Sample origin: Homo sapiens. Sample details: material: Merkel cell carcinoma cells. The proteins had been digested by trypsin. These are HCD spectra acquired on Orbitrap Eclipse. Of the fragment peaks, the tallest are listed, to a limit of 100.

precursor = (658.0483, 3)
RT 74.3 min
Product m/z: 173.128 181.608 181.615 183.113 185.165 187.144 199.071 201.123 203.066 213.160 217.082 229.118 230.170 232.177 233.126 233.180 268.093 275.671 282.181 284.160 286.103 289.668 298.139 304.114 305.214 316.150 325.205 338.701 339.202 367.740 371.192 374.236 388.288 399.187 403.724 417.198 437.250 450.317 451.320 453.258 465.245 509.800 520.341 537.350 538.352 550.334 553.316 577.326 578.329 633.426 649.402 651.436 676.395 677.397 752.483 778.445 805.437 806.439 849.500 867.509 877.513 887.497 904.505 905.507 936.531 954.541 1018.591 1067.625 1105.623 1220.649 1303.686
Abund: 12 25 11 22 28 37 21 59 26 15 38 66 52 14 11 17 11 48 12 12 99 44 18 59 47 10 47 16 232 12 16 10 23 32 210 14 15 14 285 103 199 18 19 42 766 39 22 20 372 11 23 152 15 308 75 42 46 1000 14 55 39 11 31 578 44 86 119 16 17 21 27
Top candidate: (tmtpro)-C(cam)IVEVISDTLSK(tmtpro)
Confidence: secure
Modifications: a TMTpro tag on the N-terminus, carbamidomethylation on C1 and a TMTpro tag on K12
Molecular formula: C74[13C]14H152N16[15N]4O27S
Cleavages seen: 11 of 11
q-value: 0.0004
Source protein: Chromogranin-A (CHGA, P10645)
Protein's organism: Homo sapiens
Interpreted peaks:
| m/z | ion |
|---|---|
| 451.320 | y1 |
| 538.352 | y2 |
| 651.436 | y3 |
| 752.483 | y4 |
| 867.509 | y5 |
| 954.541 | y6 |
| 1067.625 | y7 |
| 465.245 | b1 |
| 578.329 | b2 |
| 677.397 | b3 |
| 806.439 | b4 |
| 905.507 | b5 |
| 1018.591 | b6 |
| 1105.623 | b7 |
| 1220.649 | b8 |
| 520.341 | y2-H2O |
| 633.426 | y3-H2O |
| 367.740 | y4-H2O²⁺ |
| 849.500 | y5-H2O |
| 936.531 | y6-H2O |
| 887.497 | b5-H2O |
| 1303.686 | b9-H2O |
| 437.250 | a1 |
| 550.334 | a2 |
| 649.402 | a3 |
| 778.445 | a4 |
| 877.513 | a5 |
| 173.128 | int(IS-CO) |
| 183.113 | int(IS-H2O) |
| 185.165 | int(IV-CO) |
| 199.071 | int(DT-H2O) |
| 201.123 | int(IS) |
| 203.066 | int(SD) |
| 213.160 | int(IV) |
| 217.082 | int(DT) |
| 229.118 | int(VE) |
| 286.103 | int(SDT-H2O) |
| 298.139 | int(ISD-H2O) |
| 304.114 | int(SDT) |
| 316.150 | int(ISD) |
| 417.198 | int(ISDT) |
| 305.214 | intact tag |